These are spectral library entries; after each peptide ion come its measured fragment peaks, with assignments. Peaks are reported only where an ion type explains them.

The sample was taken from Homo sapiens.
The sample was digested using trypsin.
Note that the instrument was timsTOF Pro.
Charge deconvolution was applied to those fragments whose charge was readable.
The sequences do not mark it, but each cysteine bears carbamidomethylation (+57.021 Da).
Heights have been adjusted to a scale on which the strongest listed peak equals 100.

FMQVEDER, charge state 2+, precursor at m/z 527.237
775.363=100 "y6"
647.299=63 "y5"
548.232=28 "y4"
304.159=25 "y2"
758.329=23 "y6-NH3"
906.395=21 "y7"
757.342=7 "y6-H2O"
407.178=7 "b3"
251.122=7 "a2"
531.204=6 "y4-NH3"
419.190=5 "y3"
279.111=4 "b2"
530.218=3 "y4-H2O"
379.174=3 "a3"
889.383=1 "y7-NH3"
Conf.: almost certain, 99%